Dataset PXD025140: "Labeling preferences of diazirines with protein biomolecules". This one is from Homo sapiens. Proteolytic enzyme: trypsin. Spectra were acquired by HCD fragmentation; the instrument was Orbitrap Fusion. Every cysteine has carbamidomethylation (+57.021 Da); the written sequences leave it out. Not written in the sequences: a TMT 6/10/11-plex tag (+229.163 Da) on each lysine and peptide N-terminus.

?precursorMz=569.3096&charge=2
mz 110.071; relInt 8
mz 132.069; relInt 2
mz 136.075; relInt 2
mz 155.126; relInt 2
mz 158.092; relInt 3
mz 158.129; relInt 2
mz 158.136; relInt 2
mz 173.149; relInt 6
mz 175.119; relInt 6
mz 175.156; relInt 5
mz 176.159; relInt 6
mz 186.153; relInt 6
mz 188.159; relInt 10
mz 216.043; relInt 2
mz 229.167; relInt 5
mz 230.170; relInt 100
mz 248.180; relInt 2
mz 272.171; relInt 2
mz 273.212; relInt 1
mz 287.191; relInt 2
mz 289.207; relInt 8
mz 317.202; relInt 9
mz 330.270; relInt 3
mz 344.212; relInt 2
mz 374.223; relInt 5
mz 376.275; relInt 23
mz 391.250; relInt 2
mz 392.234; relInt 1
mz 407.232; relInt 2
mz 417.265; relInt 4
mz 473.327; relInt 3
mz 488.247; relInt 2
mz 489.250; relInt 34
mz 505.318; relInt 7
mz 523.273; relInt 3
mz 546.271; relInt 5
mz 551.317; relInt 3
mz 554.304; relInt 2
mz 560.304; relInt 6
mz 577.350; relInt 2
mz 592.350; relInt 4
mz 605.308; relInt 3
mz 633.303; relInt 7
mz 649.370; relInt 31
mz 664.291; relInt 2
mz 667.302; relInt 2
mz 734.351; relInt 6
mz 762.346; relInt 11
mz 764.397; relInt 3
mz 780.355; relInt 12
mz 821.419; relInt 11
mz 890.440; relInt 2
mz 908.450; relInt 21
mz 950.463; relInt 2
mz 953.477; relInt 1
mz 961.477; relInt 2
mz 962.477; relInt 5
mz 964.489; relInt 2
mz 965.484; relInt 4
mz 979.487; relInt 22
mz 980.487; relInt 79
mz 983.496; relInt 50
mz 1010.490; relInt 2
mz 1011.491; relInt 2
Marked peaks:
376.275 y1
505.318 y2
592.350 y3
649.370 y4
764.397 y5
821.419 y6
317.202 b1
374.223 b2
489.250 b3
546.271 b4
633.303 b5
762.346 b6
289.207 a1
605.308 a5
734.351 a6
560.304 p-H2O 2+
230.170 cleaved tag
Possible identities:
#1 SGDGSEK: 99%
Molecular formula: C41[13C]8H82N10[15N]2O18
Monoisotopic mass: 1136.6079 Da
Precursor mass error: -2.9 ppm
Share of listed intensity explained: 47%
From protein: Splicing factor, arginine/serine-rich 19 (SCAF1, Q9H7N4)
Position in protein: 655-661
Species: Homo sapiens
Neutral mass: 1136.605 Da
Residues whose order the peaks leave open: none